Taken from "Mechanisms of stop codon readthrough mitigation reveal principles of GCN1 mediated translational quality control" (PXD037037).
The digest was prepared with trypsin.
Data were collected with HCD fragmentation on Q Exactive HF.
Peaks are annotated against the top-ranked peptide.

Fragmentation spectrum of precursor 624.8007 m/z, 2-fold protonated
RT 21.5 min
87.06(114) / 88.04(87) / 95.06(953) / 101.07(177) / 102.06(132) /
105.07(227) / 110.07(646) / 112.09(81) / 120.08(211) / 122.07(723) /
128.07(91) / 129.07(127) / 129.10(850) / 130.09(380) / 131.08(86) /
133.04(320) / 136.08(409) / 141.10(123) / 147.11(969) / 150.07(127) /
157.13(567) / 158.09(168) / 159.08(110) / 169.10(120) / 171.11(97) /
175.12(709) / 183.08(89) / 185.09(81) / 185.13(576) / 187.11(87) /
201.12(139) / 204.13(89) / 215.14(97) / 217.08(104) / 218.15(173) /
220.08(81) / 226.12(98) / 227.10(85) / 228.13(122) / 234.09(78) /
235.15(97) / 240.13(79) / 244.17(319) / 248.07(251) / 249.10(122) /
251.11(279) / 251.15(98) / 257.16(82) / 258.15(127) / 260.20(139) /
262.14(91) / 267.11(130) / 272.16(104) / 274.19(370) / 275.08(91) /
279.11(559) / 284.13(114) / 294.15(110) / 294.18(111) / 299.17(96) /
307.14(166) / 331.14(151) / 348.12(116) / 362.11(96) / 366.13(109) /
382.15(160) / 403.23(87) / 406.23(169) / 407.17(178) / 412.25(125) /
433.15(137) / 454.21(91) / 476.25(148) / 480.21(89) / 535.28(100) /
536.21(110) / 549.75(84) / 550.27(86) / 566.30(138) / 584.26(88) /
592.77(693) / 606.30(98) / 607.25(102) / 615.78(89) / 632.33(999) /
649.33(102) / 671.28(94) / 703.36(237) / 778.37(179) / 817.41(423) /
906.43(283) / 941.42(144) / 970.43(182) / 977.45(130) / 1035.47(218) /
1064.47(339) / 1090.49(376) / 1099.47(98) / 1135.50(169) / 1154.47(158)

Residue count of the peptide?
12 residues.

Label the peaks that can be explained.
147.11 y1 +K, 218.15 y2 +A, 406.23 y4 +ST, 535.28 y5 +E, 632.33 y6 +P, 703.36 y7 +A, 817.41 y8 +N, 977.45 y9 +C(+57.02), 1064.47 y10 +S, 1135.50 y11 +A, 185.13 b2 +IA, 272.16 b3 +S, 129.10 y1-H2O, 130.09 y1-NH3, 201.12 y2-NH3, 480.21 y9-H2O²⁺, 157.13 a2, 244.17 a3, 362.11 internal SC(+57.02)N, 433.15 internal ASC(+57.02)N, 87.06 imm N, 102.06 imm E, 133.04 imm C(cam)

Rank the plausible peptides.
IASC(+57.02)NAPESTAK
Conf.: 99%

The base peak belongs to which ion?
m/z 632.33, ion y6, the last 6 residues (PESTAK), charge 1+.

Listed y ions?
y1, y2, y4, y5, y6, y7, y8, y9, y10 and y11.

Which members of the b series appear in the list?
b2 and b3.